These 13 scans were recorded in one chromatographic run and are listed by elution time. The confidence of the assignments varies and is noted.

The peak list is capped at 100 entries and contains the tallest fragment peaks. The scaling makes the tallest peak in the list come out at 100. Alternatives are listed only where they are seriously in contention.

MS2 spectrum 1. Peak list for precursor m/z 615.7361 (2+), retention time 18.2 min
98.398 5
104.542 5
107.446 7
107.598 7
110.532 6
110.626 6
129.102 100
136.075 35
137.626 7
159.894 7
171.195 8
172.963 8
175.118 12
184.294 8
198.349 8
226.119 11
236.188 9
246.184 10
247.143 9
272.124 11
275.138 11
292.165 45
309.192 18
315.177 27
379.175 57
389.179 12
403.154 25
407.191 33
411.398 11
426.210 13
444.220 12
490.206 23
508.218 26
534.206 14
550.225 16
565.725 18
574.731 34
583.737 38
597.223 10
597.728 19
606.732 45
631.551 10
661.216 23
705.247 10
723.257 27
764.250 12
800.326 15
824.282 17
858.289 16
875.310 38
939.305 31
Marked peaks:
- 175.12: y1
- 379.18: y3
- 508.22: y4
- 661.22: y5
- 824.28: y6
- 939.31: y7
- 534.21: y8++
- 292.17: b2
- 407.19: b3
- 723.26: b5
- 315.18: y3-CH4SO
- 444.22: y4-CH4SO
- 490.21: y4-H2O
- 597.22: y5-CH4SO
- 875.31: y7-CH4SO
- 275.14: b2-NH3
- 389.18: b3-H2O
- 705.25: b5-H2O
- 583.74: precursor-CH4SO++
- 606.73: precursor-H2O++
- 136.08: immonium Y
Possible identities:
1. YKDYEEGM[+15.9949]R + an aluminium ion in place of three protons (+23.958 Da) (site open) (prob. 90%)

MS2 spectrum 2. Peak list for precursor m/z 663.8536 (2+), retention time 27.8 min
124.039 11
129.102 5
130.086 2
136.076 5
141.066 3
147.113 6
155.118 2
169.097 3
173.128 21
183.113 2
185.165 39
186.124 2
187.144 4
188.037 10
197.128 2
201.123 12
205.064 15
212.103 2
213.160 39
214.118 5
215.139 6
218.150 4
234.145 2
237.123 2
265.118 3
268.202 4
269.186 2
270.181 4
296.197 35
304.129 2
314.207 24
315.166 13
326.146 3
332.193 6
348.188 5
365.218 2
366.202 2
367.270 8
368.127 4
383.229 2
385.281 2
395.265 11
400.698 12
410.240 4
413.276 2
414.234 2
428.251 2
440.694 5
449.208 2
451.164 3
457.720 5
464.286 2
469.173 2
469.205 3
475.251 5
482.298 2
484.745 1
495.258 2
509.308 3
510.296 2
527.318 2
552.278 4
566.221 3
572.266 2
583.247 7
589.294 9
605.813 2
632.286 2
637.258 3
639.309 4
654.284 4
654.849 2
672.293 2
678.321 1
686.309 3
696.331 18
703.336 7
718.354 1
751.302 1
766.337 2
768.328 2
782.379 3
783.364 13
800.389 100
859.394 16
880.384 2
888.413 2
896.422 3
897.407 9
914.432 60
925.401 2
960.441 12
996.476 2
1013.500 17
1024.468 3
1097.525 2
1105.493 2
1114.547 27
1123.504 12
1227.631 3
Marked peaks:
- 147.11: y1
- 218.15: y2
- 332.19: y3
- 475.25: y4
- 589.29: y5
- 703.34: y6
- 800.39: y7
- 400.70: y7++
- 914.43: y8
- 457.72: y8++
- 1013.50: y9
- 1114.55: y10
- 1227.63: y11
- 213.16: b2
- 314.21: b3
- 413.28: b4
- 527.32: b5
- 129.10: y1-H2O
- 130.09: y1-NH3
- 201.12: y2-NH3
- 315.17: y3-NH3
- 572.27: y5-NH3
- 686.31: y6-NH3
- 782.38: y7-H2O
- 783.36: y7-NH3
- 896.42: y8-H2O
- 897.41: y8-NH3
- 449.21: y8-NH3++
- 996.48: y9-NH3
- 1097.53: y10-NH3
- 296.20: b3-H2O
- 395.27: b4-H2O
- 509.31: b5-H2O
- 510.30: b5-NH3
- 185.17: a2
- 385.28: a4
- 654.85: precursor-H2O++
- 186.12: internal VN-CO
- 187.14: internal LT-CO
- 197.13: internal LT-H2O
- 212.10: internal NP
- 214.12: internal VN
- 215.14: internal LT
- 326.15: internal NPN
- 428.25: internal LTVN
- 469.21: internal PNNE[+14.0157]
- 583.25: internal PNNE[+14.0157]N
- 654.28: internal PNNE[+14.0157]NA
Possible identities:
1. VLTVNPNNE[+14.0157]NAK (prob. 90%)
Modified residues: methylation on E9
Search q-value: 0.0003
Order not fixed by the main ion series: none

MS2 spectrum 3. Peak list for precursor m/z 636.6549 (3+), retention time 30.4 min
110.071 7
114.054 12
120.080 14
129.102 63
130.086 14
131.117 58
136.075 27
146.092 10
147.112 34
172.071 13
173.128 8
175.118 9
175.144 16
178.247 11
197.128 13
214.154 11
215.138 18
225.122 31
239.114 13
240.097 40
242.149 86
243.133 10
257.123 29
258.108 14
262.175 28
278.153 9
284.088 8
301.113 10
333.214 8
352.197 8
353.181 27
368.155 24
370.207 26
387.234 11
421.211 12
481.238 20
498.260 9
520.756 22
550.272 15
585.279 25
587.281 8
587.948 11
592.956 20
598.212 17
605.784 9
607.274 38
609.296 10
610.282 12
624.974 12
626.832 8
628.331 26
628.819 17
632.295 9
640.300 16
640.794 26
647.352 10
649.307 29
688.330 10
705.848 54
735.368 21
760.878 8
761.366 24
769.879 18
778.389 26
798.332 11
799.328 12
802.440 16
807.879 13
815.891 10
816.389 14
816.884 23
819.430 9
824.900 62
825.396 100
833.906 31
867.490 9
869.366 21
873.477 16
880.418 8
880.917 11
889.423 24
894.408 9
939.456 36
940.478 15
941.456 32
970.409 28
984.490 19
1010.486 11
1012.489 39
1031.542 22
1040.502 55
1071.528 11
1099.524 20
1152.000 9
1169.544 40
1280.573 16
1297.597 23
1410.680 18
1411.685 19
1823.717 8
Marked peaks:
- 147.11: y1
- 278.15: y2
- 421.21: y3
- 607.27: y5
- 735.37: y6
- 939.46: y8
- 1040.50: y9
- 520.76: y9++
- 1169.54: y10
- 585.28: y10++
- 1297.60: y11
- 649.31: y11++
- 1410.68: y12
- 705.85: y12++
- 769.88: y13++
- 833.91: y14++
- 242.15: b2
- 370.21: b3
- 498.26: b4
- 129.10: y1-H2O
- 130.09: y1-NH3
- 1280.57: y11-NH3
- 640.30: y11-H2O++
- 640.79: y11-NH3++
- 760.88: y13-H2O++
- 761.37: y13-NH3++
- 824.90: y14-H2O++
- 825.40: y14-NH3++
- 889.42: y15-NH3++
- 225.12: b2-NH3
- 352.20: b3-H2O
- 353.18: b3-NH3
- 481.24: b4-NH3
- 214.15: a2
- 240.10: internal QE-H2O
- 257.12: internal QQ
- 258.11: internal QE
- 120.08: immonium F
- 1411.69: y12 M+1
Possible identities:
1. LQQQLQETGFKGEE[+14.0157]MK (prob. 85%)
2. anything else (prob. 15%)
Modified residues: methylation on E14
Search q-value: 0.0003
Order not fixed by the main ion series: L1-Q2, G9-F10, G12-E13

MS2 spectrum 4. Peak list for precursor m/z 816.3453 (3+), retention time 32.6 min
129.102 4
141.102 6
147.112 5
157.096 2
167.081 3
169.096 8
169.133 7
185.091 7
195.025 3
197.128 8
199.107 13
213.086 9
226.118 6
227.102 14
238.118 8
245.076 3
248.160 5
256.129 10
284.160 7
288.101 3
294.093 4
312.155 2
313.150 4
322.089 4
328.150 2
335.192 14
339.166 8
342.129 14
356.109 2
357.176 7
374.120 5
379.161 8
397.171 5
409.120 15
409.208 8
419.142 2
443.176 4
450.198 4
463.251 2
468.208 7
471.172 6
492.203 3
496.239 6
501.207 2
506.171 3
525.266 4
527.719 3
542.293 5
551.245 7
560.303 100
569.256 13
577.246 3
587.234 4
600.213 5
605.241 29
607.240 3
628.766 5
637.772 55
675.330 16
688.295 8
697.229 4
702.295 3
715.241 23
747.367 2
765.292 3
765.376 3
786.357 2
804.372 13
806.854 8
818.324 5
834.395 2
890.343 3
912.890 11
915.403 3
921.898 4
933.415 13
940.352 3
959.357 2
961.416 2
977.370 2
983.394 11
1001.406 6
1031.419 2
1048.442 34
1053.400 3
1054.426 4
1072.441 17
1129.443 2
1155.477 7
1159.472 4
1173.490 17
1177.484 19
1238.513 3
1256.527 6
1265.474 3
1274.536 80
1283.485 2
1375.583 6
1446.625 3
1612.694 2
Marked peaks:
- 147.11: y1
- 248.16: y2
- 335.19: y3
- 463.25: y4
- 560.30: y5
- 675.33: y6
- 804.37: y7
- 933.42: y8
- 1048.44: y9
- 1177.48: y10
- 1274.54: y11
- 637.77: y11++
- 1375.58: y12
- 688.30: y12++
- 1446.63: y13
- 921.90: y17++
- 322.09: b2
- 409.12: b3
- 506.17: b4
- 605.24: b5
- 702.30: b6
- 1001.41: b9
- 1072.44: b10
- 1173.49: b11
- 129.10: y1-H2O
- 542.29: y5-H2O
- 786.36: y7-H2O
- 915.40: y8-H2O
- 1031.42: y9-NH3
- 1159.47: y10-H2O
- 1256.53: y11-H2O
- 628.77: y11-H2O++
- 1612.69: y15-H2O
- 806.85: y15-H2O++
- 912.89: y17-H2O++
- 587.23: b5-H2O
- 983.39: b9-H2O
- 1054.43: b10-H2O
- 1155.48: b11-H2O
- 195.03: a1
- 294.09: a2
- 577.25: a5
- 157.10: internal SP-CO
- 167.08: internal SP-H2O
- 169.13: internal PV-CO
- 185.09: internal SP
- 197.13: internal PV
- 199.11: internal TP
- 213.09: internal PD
- 226.12: internal PQ
- 227.10: internal PE
- 238.12: internal PSA-H2O
- 245.08: internal ED
- 256.13: internal PSA
- 284.16: internal VSP
- 312.16: internal VPD
- 313.15: internal PQS
- 328.15: internal TPE
- 342.13: internal PED
- 356.11: internal EDE-H2O
- 357.18: internal PSAT
- 374.12: internal EDE
- 397.17: internal PDPS
- 409.21: internal PVPD
- 443.18: internal TPED
- 468.21: internal PDPSA
- 471.17: internal PEDE
- 569.26: internal PDPSAT
- 600.21: internal PEDEE
- 715.24: internal PEDEED
Possible identities:
1. C[+119.0041]VSPVPDPSATPEDEEDPQSTK (prob. 85%)
2. anything else (prob. 15%)
Modified residues: cysteinylation on C1
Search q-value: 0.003
Order not fixed by the main ion series: C1-V2, D7-S9

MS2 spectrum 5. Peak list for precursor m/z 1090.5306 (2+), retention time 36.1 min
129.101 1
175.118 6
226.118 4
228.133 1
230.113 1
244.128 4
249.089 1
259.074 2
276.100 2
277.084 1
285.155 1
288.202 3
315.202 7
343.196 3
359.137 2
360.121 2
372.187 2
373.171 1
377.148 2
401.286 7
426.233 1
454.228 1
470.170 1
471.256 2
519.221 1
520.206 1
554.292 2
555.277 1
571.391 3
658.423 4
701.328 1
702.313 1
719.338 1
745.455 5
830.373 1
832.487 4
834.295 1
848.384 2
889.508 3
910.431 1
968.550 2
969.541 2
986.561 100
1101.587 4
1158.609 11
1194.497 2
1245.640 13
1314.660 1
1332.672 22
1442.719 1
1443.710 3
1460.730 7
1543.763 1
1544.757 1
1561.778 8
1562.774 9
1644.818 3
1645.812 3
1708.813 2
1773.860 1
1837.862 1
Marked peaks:
- 175.12: y1
- 288.20: y2
- 401.29: y3
- 571.39: y5
- 658.42: y6
- 745.46: y7
- 832.49: y8
- 889.51: y9
- 986.56: y10
- 1101.59: y11
- 1158.61: y12
- 1245.64: y13
- 1332.67: y14
- 1460.73: y15
- 1561.78: y16
- 1708.81: y17
- 244.13: b3
- 343.20: b4
- 471.26: b5
- 719.34: b7
- 968.55: y10-H2O
- 969.54: y10-NH3
- 1314.66: y14-H2O
- 1442.72: y15-H2O
- 1443.71: y15-NH3
- 1543.76: y16-H2O
- 1544.76: y16-NH3
- 1644.82: y17-CH4SO
- 910.43: y18-NH3++
- 226.12: b3-H2O
- 454.23: b5-NH3
- 554.29: b6-CH4SO
- 701.33: b7-H2O
- 702.31: b7-NH3
- 830.37: b8-NH3
- 315.20: a4
- 228.13: internal VQ
- 230.11: internal TQ
- 249.09: internal M[+15.9949]T
- 276.10: internal QM[+15.9949]
- 285.16: internal GVQ
- 359.14: internal QM[+15.9949]T-H2O
- 372.19: internal SGVQ
- 377.15: internal QM[+15.9949]T
- 1562.77: y16 M+1
- 1645.81: y17-CH4SO M+1
Possible identities:
1. VSGVQM[+15.9949]TQSSGDPGSSSGILIR with an M+1 precursor (prob. 55%)
2. VSGVQ[+0.9840]M[+15.9949]TQSSGDPGSSSGILIR (prob. 35%)
Either deamidation, or the instrument picked a heavier isotope.

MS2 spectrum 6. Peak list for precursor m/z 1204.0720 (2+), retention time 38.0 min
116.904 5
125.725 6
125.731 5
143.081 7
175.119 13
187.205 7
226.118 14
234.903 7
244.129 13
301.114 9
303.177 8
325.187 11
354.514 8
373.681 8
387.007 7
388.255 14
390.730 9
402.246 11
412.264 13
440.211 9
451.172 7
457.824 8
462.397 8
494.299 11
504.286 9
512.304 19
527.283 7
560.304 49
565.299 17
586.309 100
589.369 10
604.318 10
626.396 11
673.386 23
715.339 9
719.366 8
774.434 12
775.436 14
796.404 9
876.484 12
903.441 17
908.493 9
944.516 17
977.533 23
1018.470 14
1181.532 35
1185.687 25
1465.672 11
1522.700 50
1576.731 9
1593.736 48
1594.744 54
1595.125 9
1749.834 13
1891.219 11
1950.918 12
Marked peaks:
- 175.12: y1
- 402.25: y4
- 604.32: y5
- 903.44: y8
- 1018.47: y9
- 1181.53: y10
- 1465.67: y13
- 1522.70: y14
- 1593.74: y15
- 1749.83: y17
- 1950.92: y19
- 143.08: b2
- 244.13: b3
- 715.34: b8
- 226.12: b3-H2O
- 325.19: b4-H2O
- 440.21: b5-NH3
- 301.11: internal DNA
- 1594.74: y15 M+1
Possible identities:
1. AATVNSNGVAGGNLYDNANW[+15.9949]AGVR (prob. 90%)
Modified residues: oxidation on W20
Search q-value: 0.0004
Order not fixed by the main ion series: V4-N5, S6-N7, G12-L14, N17-N19, A21-V23

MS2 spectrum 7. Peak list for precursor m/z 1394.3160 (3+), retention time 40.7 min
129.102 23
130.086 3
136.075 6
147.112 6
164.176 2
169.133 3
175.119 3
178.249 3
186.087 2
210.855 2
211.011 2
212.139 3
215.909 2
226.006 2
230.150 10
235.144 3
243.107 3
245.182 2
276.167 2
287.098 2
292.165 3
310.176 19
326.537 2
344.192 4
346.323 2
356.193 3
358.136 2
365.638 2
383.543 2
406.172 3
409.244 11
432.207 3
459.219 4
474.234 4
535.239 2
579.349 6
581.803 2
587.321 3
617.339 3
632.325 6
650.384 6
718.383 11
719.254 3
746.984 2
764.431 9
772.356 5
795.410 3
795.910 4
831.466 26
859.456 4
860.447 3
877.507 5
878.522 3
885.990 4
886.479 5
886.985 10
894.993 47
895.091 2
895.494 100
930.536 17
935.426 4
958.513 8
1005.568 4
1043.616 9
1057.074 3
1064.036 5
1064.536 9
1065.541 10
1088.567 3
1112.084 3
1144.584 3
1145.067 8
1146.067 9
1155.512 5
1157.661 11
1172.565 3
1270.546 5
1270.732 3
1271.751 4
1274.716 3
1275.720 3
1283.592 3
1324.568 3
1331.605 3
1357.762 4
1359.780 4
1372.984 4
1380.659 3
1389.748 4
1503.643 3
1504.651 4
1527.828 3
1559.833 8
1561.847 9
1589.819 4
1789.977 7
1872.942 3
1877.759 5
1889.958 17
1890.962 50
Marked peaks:
- 147.11: y1
- 310.18: y2
- 409.24: y3
- 579.35: y5
- 650.38: y6
- 764.43: y7
- 877.51: y8
- 1005.57: y9
- 1589.82: y14
- 795.41: y14++
- 1088.57: y19++
- 230.15: b2
- 344.19: b3
- 459.22: b4
- 772.36: b8
- 935.43: b9
- 1155.51: b11
- 1503.64: b14
- 1877.76: b18
- 129.10: y1-H2O
- 130.09: y1-NH3
- 292.17: y2-H2O
- 1274.72: y12-CH4SO
- 212.14: b2-H2O
- 1372.98: precursor-CH4SO+++
- 136.08: immonium Y
- 795.91: y14++ M+1
- 1275.72: y12-CH4SO M+1
- 1504.65: b14 M+1
Possible identities:
1. TKNDGAGQYGYNAYSN[+0.9840]GDQPVYNIHNSM[+15.9949]VQLNAGIVYK (prob. 50%)
2. TKNDGAGQYGYN[+0.9840]AYSNGDQPVYNIHNSM[+15.9949]VQLNAGIVYK (prob. 30%)
3. anything else (prob. 20%)
Same sequence; the site is what is uncertain.

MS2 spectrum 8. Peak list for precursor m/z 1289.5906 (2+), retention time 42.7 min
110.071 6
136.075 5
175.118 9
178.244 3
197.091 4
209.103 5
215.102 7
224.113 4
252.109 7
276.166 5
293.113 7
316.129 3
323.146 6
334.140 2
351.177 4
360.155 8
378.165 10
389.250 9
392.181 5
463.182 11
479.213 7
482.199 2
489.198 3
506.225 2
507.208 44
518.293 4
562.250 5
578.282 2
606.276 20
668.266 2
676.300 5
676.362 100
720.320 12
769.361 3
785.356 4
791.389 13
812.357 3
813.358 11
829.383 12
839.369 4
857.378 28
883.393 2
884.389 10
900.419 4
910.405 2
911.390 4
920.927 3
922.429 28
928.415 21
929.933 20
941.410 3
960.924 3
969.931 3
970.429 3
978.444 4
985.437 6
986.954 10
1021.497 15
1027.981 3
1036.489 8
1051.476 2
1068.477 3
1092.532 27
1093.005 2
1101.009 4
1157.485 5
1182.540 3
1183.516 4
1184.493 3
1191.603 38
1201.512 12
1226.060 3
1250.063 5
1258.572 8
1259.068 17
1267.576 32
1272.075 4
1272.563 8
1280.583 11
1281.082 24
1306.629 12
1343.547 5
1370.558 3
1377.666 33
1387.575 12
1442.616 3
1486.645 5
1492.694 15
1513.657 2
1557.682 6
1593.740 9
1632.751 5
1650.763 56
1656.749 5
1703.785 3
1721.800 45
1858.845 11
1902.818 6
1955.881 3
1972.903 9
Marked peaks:
- 175.12: y1
- 276.17: y2
- 389.25: y3
- 518.29: y4
- 676.36: y6
- 791.39: y7
- 922.43: y8
- 1021.50: y9
- 1092.53: y10
- 1191.60: y11
- 1306.63: y12
- 1377.67: y13
- 1492.69: y14
- 1593.74: y15
- 1650.76: y16
- 928.42: b8
- 985.44: b9
- 1201.51: b11
- 1387.58: b13
- 1486.65: b14
- 1557.68: b15
- 1656.75: b16
- 1902.82: b18
- 1632.75: y16-H2O
- 910.41: b8-H2O
- 911.39: b8-NH3
- 1068.48: b10-H2O
- 1184.49: b11-NH3
- 1370.56: b13-NH3
- 900.42: a8
- 1280.58: precursor-H2O++
- 1281.08: precursor-NH3++
- 215.10: internal DV
- 224.11: internal NH-CO
- 252.11: internal NH
- 293.11: internal YE
- 351.18: internal VNH
- 392.18: internal YEV
- 479.21: internal SYEV
- 506.23: internal YEVN
- 110.07: immonium H
- 136.08: immonium Y
Possible identities:
1. [+26.0157]-ASYEVNHTGTDADVAVMDGTELTR (prob. 55%)
2. anything else (prob. 45%)

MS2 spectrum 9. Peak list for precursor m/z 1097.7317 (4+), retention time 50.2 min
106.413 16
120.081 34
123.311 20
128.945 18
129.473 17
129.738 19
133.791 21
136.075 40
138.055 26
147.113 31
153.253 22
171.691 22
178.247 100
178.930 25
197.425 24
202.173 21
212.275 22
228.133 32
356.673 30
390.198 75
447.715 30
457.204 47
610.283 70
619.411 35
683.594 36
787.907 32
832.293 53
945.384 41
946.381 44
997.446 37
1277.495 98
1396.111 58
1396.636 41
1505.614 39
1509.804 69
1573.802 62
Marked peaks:
- 147.11: y1
- 390.20: y3
- 610.28: y5
- 832.29: y6
- 945.38: y7
- 1277.50: y10
- 228.13: b3
- 457.20: b5
- 120.08: immonium F
- 136.08: immonium Y
- 946.38: y7 M+1
Possible identities:
1. VGANDSPTSQVDNDNKYWITQGQAM[+15.9949]FNLSNMLC[+119.0041]GYNEK (prob. 25%)
2. VGANDSPTSQVDNDNKYW[+15.9949]ITQGQAMFNLSNMLC[+119.0041]GYNEK (prob. 10%)
3. anything else (prob. 65%)
Same sequence; the site is what is uncertain.

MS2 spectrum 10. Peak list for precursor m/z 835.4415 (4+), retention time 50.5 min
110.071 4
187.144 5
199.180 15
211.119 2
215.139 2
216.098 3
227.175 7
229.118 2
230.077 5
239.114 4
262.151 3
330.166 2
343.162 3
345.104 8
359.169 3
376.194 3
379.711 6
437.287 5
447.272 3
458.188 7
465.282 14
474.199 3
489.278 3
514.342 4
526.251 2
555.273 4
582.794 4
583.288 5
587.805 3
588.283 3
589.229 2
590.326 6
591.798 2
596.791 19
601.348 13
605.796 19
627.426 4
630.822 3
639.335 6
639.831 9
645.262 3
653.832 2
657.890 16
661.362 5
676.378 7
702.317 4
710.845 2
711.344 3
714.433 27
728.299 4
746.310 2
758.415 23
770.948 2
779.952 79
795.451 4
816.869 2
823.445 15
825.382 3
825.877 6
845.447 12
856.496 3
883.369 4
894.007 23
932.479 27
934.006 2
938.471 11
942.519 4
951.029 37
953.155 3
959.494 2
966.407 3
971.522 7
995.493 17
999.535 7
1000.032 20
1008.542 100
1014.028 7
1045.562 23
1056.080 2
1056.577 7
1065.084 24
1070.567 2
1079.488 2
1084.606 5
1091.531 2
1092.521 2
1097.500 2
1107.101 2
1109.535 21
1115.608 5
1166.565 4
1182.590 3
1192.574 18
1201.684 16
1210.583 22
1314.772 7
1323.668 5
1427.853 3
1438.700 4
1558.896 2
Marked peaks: none made
Possible identities: unknown

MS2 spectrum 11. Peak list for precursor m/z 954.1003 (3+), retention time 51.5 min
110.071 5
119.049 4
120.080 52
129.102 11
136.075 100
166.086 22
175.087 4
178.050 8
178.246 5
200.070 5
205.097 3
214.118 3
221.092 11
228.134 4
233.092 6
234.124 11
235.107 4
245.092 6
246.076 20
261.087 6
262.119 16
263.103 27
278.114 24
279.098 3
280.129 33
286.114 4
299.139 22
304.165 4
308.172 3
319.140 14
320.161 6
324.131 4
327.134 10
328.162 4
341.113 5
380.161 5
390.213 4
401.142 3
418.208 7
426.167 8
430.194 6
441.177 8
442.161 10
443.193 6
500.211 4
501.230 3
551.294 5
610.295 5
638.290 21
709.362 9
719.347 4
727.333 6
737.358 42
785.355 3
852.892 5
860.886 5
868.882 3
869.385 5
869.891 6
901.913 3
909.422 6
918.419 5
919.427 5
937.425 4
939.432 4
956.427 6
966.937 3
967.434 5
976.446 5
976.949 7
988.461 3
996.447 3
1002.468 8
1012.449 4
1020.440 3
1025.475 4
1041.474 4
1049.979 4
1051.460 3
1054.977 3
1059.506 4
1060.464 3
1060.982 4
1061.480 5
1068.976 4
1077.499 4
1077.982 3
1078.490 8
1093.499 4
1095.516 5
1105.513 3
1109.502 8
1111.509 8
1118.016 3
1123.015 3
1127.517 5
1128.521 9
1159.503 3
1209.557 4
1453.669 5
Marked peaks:
- 166.09: y1
- 280.13: y2
- 443.19: y3
- 909.42: y7
- 430.19: b4
- 501.23: b5
- 638.29: b6
- 737.36: b7
- 1012.45: b9
- 1111.51: b10
- 1453.67: b13
- 727.33: b13++
- 869.89: b16++
- 919.43: b17++
- 976.45: b18++
- 1049.98: b19++
- 1078.49: b20++
- 1209.56: b22++
- 262.12: y2-H2O
- 263.10: y2-NH3
- 426.17: y3-NH3
- 719.35: b7-H2O
- 1093.50: b10-H2O
- 860.89: b16-H2O++
- 967.43: b18-H2O++
- 1041.47: b19-NH3++
- 610.30: a6
- 709.36: a7
- 205.10: internal FG
- 214.12: internal VN
- 228.13: internal NL
- 278.11: internal YN
- 286.11: internal GNN
- 299.14: internal YY-CO
- 304.17: internal FGV
- 308.17: internal AHV
- 319.14: internal NFG
- 320.16: internal GVY
- 324.13: internal DAH
- 327.13: internal YY
- 328.16: internal NNV
- 401.14: internal DGNN
- 418.21: internal VNFG
- 441.18: internal YYN
- 110.07: immonium H
- 120.08: immonium F
- 136.08: immonium Y
- 976.95: b18++ M+1
Possible identities:
1. ADKDAHVW[+31.9898]GVNLDGNNVNFGVYYNF (prob. 90%)
Modified residues: dioxidation on W8
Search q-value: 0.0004
Order not fixed by the main ion series: A1-D4, W8-G9, N11-D13, G14-N16, V21-Y22

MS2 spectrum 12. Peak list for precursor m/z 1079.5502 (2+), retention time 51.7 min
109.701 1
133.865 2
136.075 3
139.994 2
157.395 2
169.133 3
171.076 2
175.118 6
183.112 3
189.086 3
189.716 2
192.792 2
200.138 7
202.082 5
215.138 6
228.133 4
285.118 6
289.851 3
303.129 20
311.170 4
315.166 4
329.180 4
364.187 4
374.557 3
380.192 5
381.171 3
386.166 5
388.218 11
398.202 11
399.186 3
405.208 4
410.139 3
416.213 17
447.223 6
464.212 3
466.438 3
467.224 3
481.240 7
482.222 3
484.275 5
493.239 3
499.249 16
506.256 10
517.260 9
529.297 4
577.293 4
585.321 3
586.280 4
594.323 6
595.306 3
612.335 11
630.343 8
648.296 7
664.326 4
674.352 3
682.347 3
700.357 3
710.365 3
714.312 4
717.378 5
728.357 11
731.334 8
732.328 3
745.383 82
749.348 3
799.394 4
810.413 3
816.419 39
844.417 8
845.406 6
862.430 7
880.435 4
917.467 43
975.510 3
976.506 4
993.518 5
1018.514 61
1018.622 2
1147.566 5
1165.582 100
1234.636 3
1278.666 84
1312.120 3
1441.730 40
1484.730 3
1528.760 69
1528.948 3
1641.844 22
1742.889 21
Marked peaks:
- 175.12: y1
- 405.21: y3
- 506.26: y4
- 577.29: y5
- 745.38: y7
- 816.42: y8
- 917.47: y9
- 1018.51: y10
- 1165.58: y11
- 1278.67: y12
- 1441.73: y13
- 1528.76: y14
- 1641.84: y15
- 1742.89: y16
- 189.09: b2
- 303.13: b3
- 416.21: b4
- 517.26: b5
- 630.34: b6
- 717.38: b7
- 880.44: b8
- 993.52: b9
- 728.36: y7-NH3
- 799.39: y8-NH3
- 1147.57: y11-H2O
- 171.08: b2-H2O
- 285.12: b3-H2O
- 398.20: b4-H2O
- 399.19: b4-NH3
- 499.25: b5-H2O
- 612.34: b6-H2O
- 862.43: b8-H2O
- 975.51: b9-H2O
- 388.22: a4
- 200.14: internal NI-CO
- 202.08: internal SN
- 215.14: internal IT
- 228.13: internal NI
- 311.17: internal APAA
- 315.17: internal SNI
- 329.18: internal NIT
- 364.19: internal LSY
- 136.08: immonium Y
- 976.51: b9-H2O M+1
Possible identities:
1. TSNITLSYLFTTAPAATE[+14.0157]SR (prob. 90%)
Modified residues: methylation on E18
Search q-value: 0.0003
Order not fixed by the main ion series: T1-S2, P14-A15, E18-S19

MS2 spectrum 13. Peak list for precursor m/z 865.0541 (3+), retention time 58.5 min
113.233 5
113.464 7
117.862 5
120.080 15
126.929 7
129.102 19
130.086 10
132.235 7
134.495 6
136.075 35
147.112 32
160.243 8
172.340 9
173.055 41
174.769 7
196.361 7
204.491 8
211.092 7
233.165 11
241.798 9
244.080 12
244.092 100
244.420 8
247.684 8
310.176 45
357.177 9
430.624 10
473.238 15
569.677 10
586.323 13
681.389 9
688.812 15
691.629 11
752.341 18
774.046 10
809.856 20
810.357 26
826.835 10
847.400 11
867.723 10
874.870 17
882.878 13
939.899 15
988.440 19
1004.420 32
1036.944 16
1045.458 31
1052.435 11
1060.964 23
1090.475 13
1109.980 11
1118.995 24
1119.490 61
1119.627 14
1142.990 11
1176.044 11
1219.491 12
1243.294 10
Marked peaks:
- 147.11: y1
- 310.18: y2
- 473.24: y3
- 586.32: y4
- 874.87: y14++
- 988.44: y17++
- 1045.46: y18++
- 1119.00: y19++
- 173.06: b2
- 244.09: b3
- 357.18: b4
- 129.10: y1-H2O
- 130.09: y1-NH3
- 1036.94: y18-NH3++
- 1109.98: y19-H2O++
- 120.08: immonium F
- 136.08: immonium Y
- 1119.49: y19++ M+1
Possible identities:
1. DGAIFNGAVGSTLYVDEMELYYK + a calcium ion in place of two protons (+37.947 Da) (site open) (prob. 40%)
2. anything else (prob. 60%)

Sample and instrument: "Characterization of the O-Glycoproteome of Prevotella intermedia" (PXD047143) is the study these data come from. Species: Prevotella intermedia ATCC 25611 = DSM 20706. The sample: strain: ATCC 25611. The digesting enzyme was trypsin. The data come from Orbitrap Fusion Lumos.